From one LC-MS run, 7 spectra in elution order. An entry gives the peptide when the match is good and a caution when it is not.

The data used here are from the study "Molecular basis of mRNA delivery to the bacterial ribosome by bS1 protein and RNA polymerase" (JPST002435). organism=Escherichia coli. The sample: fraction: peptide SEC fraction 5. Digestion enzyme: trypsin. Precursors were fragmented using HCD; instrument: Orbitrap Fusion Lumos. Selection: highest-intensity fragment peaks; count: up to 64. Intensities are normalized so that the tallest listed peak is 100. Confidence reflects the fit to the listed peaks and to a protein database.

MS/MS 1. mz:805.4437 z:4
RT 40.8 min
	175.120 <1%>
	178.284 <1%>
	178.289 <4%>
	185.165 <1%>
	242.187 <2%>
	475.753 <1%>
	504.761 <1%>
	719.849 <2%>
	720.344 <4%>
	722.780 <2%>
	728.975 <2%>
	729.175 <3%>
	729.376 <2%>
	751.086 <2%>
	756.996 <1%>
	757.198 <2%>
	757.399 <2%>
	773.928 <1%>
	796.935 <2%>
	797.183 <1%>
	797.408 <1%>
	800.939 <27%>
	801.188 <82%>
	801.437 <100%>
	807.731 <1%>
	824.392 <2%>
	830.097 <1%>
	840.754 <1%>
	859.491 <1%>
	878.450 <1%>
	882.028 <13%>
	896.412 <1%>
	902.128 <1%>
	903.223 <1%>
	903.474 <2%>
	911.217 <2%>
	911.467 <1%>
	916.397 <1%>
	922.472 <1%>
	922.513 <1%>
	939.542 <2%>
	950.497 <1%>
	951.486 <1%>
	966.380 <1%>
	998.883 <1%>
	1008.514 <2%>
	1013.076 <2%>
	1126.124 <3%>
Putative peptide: no peptide assigned

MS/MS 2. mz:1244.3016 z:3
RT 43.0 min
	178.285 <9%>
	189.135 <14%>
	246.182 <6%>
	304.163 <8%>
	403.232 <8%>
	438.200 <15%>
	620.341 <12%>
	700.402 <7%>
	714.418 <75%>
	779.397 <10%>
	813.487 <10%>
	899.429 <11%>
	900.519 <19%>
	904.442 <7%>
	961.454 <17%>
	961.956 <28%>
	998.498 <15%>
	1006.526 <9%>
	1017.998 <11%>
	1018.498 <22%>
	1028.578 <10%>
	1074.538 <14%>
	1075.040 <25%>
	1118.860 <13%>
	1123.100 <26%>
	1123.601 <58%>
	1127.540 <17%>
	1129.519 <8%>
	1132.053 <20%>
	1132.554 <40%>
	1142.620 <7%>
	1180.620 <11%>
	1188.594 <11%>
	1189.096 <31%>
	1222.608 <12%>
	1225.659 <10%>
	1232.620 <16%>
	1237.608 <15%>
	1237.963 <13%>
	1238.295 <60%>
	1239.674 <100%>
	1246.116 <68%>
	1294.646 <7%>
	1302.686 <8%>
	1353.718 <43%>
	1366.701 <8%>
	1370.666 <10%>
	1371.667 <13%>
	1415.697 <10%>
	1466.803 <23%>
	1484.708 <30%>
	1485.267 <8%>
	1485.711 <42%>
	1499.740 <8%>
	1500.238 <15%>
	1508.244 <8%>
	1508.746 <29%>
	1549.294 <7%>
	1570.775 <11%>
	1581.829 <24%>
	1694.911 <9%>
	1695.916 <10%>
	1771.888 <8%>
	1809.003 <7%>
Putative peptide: unknown

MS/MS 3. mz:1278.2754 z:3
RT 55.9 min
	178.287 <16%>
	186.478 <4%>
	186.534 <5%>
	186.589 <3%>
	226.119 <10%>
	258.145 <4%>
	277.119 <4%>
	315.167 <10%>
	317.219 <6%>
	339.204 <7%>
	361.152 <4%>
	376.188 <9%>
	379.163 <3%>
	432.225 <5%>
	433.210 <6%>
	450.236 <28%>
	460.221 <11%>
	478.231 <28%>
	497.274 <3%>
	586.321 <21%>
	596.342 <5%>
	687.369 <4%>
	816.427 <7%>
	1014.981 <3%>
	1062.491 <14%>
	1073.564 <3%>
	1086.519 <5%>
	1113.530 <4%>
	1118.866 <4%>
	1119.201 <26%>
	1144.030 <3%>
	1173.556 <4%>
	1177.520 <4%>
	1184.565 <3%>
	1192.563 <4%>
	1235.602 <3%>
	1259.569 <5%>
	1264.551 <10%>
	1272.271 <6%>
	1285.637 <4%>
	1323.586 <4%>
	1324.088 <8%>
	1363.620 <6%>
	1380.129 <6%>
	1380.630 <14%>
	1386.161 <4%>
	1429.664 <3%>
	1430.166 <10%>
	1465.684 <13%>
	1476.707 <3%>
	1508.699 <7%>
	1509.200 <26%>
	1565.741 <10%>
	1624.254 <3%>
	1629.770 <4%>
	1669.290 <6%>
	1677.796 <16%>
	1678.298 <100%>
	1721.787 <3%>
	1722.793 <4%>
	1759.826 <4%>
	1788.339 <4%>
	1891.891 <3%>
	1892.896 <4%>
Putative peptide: not identified

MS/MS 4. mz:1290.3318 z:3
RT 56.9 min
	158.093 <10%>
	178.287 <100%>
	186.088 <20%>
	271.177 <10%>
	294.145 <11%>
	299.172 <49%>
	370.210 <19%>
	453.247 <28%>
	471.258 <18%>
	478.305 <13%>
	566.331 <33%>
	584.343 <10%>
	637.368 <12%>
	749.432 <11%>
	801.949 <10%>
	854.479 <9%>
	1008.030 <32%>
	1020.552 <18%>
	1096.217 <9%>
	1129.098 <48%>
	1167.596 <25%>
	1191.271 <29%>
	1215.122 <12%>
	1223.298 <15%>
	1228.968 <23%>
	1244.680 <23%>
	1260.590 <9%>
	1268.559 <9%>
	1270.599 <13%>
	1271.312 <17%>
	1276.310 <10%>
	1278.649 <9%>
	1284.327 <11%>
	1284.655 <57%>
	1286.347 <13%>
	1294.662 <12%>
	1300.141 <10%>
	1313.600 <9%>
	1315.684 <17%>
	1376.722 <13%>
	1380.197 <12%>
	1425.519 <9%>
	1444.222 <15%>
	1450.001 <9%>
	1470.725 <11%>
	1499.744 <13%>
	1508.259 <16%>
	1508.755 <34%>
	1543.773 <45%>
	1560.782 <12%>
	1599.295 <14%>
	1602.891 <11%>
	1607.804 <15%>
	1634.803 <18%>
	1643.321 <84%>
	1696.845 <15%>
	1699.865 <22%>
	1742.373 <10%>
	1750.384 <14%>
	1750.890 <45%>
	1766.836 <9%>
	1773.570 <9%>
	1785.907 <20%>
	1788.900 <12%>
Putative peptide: unidentified

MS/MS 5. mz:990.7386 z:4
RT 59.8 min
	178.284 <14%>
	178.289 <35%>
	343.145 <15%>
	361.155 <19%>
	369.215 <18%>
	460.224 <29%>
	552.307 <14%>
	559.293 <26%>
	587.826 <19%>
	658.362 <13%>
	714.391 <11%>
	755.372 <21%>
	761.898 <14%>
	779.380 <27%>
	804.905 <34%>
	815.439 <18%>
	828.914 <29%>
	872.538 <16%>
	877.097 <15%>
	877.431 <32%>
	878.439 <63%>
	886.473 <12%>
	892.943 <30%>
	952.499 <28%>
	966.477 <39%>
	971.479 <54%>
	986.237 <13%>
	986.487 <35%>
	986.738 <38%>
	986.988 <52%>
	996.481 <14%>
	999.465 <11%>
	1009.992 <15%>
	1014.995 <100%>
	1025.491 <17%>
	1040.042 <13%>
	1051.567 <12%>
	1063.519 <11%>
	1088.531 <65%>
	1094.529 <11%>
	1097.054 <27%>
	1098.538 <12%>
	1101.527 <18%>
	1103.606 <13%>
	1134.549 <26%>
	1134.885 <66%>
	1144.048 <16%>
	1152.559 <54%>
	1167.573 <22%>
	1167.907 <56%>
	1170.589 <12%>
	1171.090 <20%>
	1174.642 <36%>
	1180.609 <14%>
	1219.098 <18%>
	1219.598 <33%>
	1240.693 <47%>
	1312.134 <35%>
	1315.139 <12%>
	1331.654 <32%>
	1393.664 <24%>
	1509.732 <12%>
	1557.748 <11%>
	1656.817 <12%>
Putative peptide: VTC[Carbamidomethyl]VVVDISKDDPEVQFSWFVDDVEVHTAQTQPR[Methyl] (likely)
Peak labels:
	178.284 <14%> ?
	178.289 <35%> ?
	343.145 <15%> b3-H2O
	361.155 <19%> b3
	369.215 <18%> ?
	460.224 <29%> b4
	552.307 <14%> ?
	559.293 <26%> b5
	587.826 <19%> ?
	658.362 <13%> b6
	714.391 <11%> y6
	755.372 <21%> y13 2+
	761.898 <14%> ?
	779.380 <27%> b14 2+
	804.905 <34%> y14 2+
	815.439 <18%> y7
	828.914 <29%> b15 2+
	872.538 <16%> ?
	877.097 <15%> y22 3+
	877.431 <32%> y22 3+ isotope
	878.439 <63%> y15 2+
	886.473 <12%> b8
	892.943 <30%> b16 2+
	952.499 <28%> y8
	966.477 <39%> b17 2+
	971.479 <54%> y16 2+
	986.237 <13%> precursor-H2O 4+
	986.487 <35%> precursor-NH3 4+
	986.738 <38%> precursor-NH3 4+ isotope
	986.988 <52%> precursor-NH3 4+ 2nd isotope
	996.481 <14%> y25 3+
	999.465 <11%> ?
	1009.992 <15%> b18 2+
	1014.995 <100%> y17 2+
	1025.491 <17%> y26 3+
	1040.042 <13%> ?
	1051.567 <12%> y9
	1063.519 <11%> ?
	1088.531 <65%> y18 2+
	1094.529 <11%> b19-NH3 2+
	1097.054 <27%> ?
	1098.538 <12%> ?
	1101.527 <18%> y28 3+
	1103.606 <13%> ?
	1134.549 <26%> y29 3+
	1134.885 <66%> y29 3+ isotope
	1144.048 <16%> y19-NH3 2+
	1152.559 <54%> y19 2+
	1167.573 <22%> y30 3+
	1167.907 <56%> y30 3+ isotope
	1170.589 <12%> ?
	1171.090 <20%> ?
	1174.642 <36%> ?
	1180.609 <14%> y10
	1219.098 <18%> ?
	1219.598 <33%> ?
	1240.693 <47%> ?
	1312.134 <35%> ?
	1315.139 <12%> y22 2+
	1331.654 <32%> b12
	1393.664 <24%> ?
	1509.732 <12%> y13
	1557.748 <11%> b14
	1656.817 <12%> b15

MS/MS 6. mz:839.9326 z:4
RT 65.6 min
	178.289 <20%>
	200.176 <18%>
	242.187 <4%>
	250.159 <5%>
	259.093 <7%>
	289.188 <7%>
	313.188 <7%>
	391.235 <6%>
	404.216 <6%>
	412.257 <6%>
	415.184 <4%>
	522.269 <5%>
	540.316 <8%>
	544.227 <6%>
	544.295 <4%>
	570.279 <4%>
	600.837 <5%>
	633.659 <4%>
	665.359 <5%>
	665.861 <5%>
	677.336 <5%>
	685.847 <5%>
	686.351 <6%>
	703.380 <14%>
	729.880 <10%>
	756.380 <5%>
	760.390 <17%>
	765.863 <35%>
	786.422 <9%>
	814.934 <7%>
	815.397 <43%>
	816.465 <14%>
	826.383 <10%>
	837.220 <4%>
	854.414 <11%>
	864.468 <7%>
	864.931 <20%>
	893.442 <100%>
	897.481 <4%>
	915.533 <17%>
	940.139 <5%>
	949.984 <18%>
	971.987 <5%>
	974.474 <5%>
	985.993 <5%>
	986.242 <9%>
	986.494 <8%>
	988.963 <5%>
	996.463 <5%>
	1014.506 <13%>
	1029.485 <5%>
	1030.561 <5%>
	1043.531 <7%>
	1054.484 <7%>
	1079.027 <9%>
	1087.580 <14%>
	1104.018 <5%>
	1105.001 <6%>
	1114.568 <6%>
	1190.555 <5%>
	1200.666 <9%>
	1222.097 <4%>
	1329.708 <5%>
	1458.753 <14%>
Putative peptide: unidentified

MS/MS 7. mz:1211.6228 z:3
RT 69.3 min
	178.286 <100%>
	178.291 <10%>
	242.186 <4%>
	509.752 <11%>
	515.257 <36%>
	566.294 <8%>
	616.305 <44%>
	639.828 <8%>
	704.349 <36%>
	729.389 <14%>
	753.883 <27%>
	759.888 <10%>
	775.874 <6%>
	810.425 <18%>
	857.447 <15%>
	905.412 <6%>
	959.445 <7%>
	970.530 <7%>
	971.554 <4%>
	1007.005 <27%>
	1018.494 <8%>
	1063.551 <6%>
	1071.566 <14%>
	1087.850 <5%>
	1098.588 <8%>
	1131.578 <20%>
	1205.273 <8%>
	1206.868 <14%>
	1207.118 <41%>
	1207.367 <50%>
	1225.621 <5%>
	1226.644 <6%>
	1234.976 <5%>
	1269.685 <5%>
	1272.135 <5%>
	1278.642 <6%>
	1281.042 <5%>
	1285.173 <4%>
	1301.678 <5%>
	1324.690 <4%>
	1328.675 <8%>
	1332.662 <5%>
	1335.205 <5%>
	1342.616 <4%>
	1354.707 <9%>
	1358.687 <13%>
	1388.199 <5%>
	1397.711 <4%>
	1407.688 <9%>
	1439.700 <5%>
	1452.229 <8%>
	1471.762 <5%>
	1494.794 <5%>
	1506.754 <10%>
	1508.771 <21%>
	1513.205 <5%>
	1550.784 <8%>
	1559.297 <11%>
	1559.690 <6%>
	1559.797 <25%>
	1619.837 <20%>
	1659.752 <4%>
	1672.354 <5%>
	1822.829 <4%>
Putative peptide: HVDTHSEVLIFEVIPADDFLQQQLQITPQDR as its M+1 isotope (near certain)
Formula: C162H251N43O52
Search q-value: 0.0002
Order not fixed by the main ion series: H1-V8, P15-L20, P28-R31
Peak labels:
	178.286 <100%> ?
	178.291 <10%> ?
	242.186 <4%> ?
	509.752 <11%> b9 2+
	515.257 <36%> y4
	566.294 <8%> b10 2+
	616.305 <44%> y5
	639.828 <8%> b11 2+
	704.349 <36%> b12 2+
	729.389 <14%> y6
	753.883 <27%> b13 2+
	759.888 <10%> ?
	775.874 <6%> ?
	810.425 <18%> b14 2+
	857.447 <15%> y7
	905.412 <6%> b8
	959.445 <7%> ?
	970.530 <7%> y8
	971.554 <4%> ?
	1007.005 <27%> y17 2+
	1018.494 <8%> b9
	1063.551 <6%> y18 2+
	1071.566 <14%> ?
	1087.850 <5%> ?
	1098.588 <8%> y9
	1131.578 <20%> b10
	1205.273 <8%> precursor-H2O 3+
	1206.868 <14%> ?
	1207.118 <41%> ?
	1207.367 <50%> ?
	1225.621 <5%> ?
	1226.644 <6%> y10
	1234.976 <5%> ?
	1269.685 <5%> ?
	1272.135 <5%> ?
	1278.642 <6%> b11
	1281.042 <5%> ?
	1285.173 <4%> ?
	1301.678 <5%> ?
	1324.690 <4%> ?
	1328.675 <8%> ?
	1332.662 <5%> ?
	1335.205 <5%> ?
	1342.616 <4%> ?
	1354.707 <9%> y11
	1358.687 <13%> ?
	1388.199 <5%> b24 2+
	1397.711 <4%> ?
	1407.688 <9%> b12
	1439.700 <5%> ?
	1452.229 <8%> b25 2+
	1471.762 <5%> ?
	1494.794 <5%> ?
	1506.754 <10%> b13
	1508.771 <21%> b26 2+
	1513.205 <5%> ?
	1550.784 <8%> b27-NH3 2+
	1559.297 <11%> b27 2+
	1559.690 <6%> ?
	1559.797 <25%> b27 2+ isotope
	1619.837 <20%> b14
	1659.752 <4%> ?
	1672.354 <5%> ?
	1822.829 <4%> ?